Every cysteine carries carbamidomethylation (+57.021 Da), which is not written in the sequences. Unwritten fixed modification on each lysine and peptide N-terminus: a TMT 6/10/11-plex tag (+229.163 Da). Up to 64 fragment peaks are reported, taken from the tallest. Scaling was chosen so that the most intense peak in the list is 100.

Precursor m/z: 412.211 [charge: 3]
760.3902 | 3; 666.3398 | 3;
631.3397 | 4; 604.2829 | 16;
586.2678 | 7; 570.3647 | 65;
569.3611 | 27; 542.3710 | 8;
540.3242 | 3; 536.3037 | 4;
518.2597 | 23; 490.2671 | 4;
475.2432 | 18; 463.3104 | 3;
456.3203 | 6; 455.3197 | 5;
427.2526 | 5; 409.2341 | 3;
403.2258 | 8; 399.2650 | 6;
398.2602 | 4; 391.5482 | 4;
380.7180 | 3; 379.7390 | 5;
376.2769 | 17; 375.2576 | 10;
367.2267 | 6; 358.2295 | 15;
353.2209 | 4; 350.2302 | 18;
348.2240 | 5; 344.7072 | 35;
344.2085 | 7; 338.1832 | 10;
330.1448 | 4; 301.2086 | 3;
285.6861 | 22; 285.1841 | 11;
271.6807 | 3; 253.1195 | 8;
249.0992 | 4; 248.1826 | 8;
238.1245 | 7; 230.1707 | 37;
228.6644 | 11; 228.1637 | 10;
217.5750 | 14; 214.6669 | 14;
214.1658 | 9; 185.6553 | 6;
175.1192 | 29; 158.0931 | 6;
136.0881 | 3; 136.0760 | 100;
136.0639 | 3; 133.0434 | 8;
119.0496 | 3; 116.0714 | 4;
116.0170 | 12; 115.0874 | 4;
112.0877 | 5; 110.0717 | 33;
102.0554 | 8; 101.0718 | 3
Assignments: y(1) +R at 175.1192, y(2) +Y at 338.1832, y(3) +H at 475.2432, y(3)^2+ at 238.1245, y(4) +E at 604.2829, b(1) +Q at 358.2295, b(2) +C at 518.2597, b(3) +I at 631.3397, b(4) +E at 760.3902, y(1)-17 at 158.0931, y(4)-18 at 586.2678, a(2) at 490.2671, imm Q at 101.0718, imm E at 102.0554, imm H at 110.0717, imm R-17 at 112.0877, imm C(cam) at 133.0434, imm Y at 136.0760, tag ion at 230.1707
Candidate: QCIEHYR, probability 0.99
Modified residues: only the fixed ones
Elemental formula: C50[13C]4H84N15[15N]O15S
Theoretical neutral mass: 1233.6127 Da
Matched intensity: 44%
Cleavages seen: 6 of 6
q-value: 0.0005
Neutral mass: 1233.611 Da
Order taken from the database: none

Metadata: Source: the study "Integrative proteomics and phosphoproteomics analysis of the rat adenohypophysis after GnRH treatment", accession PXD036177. The sample comes from Rattus norvegicus. Sample details: material: adenohypophysis; multiplexed conditions: negative control and GnRH (gonadorelin) treated. Protease for the digest: trypsin. Instrument: Q Exactive HF; fragmentation: HCD.